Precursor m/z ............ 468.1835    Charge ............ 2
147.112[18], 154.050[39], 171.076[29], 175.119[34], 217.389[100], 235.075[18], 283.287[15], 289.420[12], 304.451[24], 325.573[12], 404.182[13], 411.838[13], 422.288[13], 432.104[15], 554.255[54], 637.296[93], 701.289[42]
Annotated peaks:
- y(1) +R, 175.119
- y(4) +SYE, 554.255
- y(5) +M(ox), 701.289
- b(2) +SM(ox), 235.075
- y(5)-CH4SO, 637.296
- b(2)-CH4SO, 171.076
Likeliest peptide: SM(ox)M(ox)SYER [0.99]
Modified residues: oxidation on M2 and oxidation on M3; Chemical formula: C36H58N10O15S2; Calculated mass: 934.3525 Da; Error: -0.0 ppm; Protein: Protein SON (SON, P18583); Species: Homo sapiens; Observed mass: 934.352 Da; Residues whose order the peaks leave open: S1-M2, S4-E6

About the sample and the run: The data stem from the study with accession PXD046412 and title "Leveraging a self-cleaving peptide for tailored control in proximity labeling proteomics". The specimen is from Homo sapiens. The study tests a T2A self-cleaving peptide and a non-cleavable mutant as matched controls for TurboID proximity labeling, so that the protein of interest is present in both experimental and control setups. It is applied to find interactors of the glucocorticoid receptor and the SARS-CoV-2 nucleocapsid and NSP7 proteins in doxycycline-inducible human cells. The sample: material: cells; extract: streptavidin pull-down of biotinylated proteins. Protease used: trypsin. The instrument was Q Exactive HF. Fragment peaks have been charge-reduced to 1+ wherever their charge could be determined.